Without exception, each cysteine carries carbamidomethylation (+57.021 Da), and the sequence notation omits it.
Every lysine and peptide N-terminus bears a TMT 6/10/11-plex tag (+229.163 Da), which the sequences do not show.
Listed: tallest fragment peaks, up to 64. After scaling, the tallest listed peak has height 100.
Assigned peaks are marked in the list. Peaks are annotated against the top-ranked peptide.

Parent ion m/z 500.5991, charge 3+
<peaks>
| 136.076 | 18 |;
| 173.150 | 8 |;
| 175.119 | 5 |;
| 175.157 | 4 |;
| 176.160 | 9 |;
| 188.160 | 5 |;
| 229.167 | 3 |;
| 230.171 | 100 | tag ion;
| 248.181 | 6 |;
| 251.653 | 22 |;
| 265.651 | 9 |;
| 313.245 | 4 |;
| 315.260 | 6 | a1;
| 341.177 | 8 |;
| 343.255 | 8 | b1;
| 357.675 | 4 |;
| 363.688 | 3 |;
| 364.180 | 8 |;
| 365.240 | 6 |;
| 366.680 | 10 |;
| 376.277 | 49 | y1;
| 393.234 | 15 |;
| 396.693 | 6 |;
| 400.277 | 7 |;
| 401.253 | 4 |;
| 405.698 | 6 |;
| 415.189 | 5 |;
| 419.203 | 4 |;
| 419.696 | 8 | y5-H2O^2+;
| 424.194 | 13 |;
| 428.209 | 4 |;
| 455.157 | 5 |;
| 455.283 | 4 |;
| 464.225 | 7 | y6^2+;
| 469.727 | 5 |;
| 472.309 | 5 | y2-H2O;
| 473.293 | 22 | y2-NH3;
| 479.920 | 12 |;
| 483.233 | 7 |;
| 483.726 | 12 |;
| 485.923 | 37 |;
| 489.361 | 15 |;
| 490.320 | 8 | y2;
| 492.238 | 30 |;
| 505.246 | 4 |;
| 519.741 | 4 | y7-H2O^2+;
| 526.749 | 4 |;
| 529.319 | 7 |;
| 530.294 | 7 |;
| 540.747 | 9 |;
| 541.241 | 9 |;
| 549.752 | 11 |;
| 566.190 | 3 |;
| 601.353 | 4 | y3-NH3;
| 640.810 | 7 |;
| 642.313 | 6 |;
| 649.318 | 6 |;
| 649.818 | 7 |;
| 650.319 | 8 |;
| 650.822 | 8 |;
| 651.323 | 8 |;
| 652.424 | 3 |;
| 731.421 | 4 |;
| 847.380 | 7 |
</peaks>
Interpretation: LTEAAEQNK + a calcium ion in place of two protons (+37.947 Da) (site open)
Posterior probability: 0.90
Source protein: Neurofilament medium polypeptide (Nefm, P08553); Position in protein: 297-305; Organism: Mus musculus

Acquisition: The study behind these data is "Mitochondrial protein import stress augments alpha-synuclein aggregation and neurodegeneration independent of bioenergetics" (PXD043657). The sample originates from Mus musculus. Digestion: trypsin. Run on Orbitrap Fusion Lumos.